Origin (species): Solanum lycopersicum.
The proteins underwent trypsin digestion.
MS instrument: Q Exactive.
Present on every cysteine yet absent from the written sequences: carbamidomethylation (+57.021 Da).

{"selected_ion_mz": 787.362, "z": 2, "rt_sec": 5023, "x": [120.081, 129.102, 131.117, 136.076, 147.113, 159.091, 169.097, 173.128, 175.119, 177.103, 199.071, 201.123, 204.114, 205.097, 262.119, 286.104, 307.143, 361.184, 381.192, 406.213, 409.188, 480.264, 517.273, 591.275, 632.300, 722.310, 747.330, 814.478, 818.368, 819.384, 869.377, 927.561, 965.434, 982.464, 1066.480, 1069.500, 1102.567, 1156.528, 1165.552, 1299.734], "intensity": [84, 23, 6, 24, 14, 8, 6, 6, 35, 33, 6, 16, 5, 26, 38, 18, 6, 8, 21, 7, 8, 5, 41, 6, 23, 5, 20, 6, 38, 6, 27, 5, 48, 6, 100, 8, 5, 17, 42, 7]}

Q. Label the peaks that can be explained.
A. 175.119 -> y1 +R | 361.184 -> y3 +AD | 517.273 -> y5 +GV | 632.300 -> y6 +D | 747.330 -> y7 +D | 818.368 -> y8 +A | 965.434 -> y9 +F | 1066.480 -> y10 +T | 1165.552 -> y11 +V | 205.097 -> b2 +GF | 262.119 -> b3 +G | 409.188 -> b4 +F | 177.103 -> a2 | 381.192 -> a4 | 173.128 -> internal-VT-CO | 201.123 -> internal-VT | 120.081 -> immonium F

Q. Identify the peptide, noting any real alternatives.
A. GFGFVTFADDGVADR
Chance of being right: 0.90

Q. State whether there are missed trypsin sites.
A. No site was missed.

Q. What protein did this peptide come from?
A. RRM domain-containing protein (LOC101267666, A0A3Q7FYB8), residues 279 to 293.

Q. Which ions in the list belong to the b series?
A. b2, b3 and b4.